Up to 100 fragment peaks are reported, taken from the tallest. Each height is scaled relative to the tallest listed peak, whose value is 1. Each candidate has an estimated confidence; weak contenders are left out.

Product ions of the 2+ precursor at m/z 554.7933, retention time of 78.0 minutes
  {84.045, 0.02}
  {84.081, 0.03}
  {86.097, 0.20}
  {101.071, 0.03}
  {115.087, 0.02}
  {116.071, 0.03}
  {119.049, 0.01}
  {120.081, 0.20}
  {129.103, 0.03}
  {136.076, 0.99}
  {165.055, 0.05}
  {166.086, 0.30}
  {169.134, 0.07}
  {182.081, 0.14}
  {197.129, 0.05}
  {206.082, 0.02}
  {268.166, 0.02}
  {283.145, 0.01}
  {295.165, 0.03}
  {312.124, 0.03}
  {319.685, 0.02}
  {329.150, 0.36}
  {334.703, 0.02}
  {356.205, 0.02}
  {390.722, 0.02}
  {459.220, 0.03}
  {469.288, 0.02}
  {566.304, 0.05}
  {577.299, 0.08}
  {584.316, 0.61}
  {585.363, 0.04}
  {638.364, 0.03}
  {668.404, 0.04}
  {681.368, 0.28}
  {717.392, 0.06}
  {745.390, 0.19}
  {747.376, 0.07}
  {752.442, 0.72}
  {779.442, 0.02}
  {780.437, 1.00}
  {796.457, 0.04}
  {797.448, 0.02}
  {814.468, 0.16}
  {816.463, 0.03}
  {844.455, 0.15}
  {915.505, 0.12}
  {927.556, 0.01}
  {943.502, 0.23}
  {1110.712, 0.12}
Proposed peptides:
- AQRLDPVYF (prob. 99%)
Molecular formula: C52H77N13O14
Monoisotopic mass: 1107.5713 Da
Protein's organism: Homo sapiens
Neutral mass: 1107.572 Da
Residues the ladder does not order: A1-R3
Peak labels: 84.045 (imm(Q-NH3)) | 86.097 (imm(L/I)) | 101.071 (imm(Q)) | 120.081 (imm(F)) | 136.076 (imm(Y)) | 166.086 (y(1)) | 169.134 (int. PV-CO) | 197.129 (int. PV) | 329.150 (y(2)) | 356.205 (b(3)) | 390.722 (b(7)²⁺) | 469.288 (b(4)) | 566.304 (b(5)-H2O) | 584.316 (b(5)) | 681.368 (b(6)) | 752.442 (a(7)) | 780.437 (b(7)) | 915.505 (a(8)) | 943.502 (b(8))

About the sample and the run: The origin of the sample is Homo sapiens. Survey of the MHC class I immunopeptidome of primary high-grade serous ovarian cancer tumors to find tumor-specific antigens, including those from non-exonic and aberrantly expressed sequences. Each tumor was analysed separately, with some tumors injected twice; there are no treatment or control groups. Recorded for this sample: material: ovarian tumor tissue; clinical group: high-grade serous ovarian carcinoma; extract: MHC class I immunoprecipitated peptides (W6/32). The spectra come from peptides that were not subjected to protease digestion. These spectra were measured on Q Exactive HF.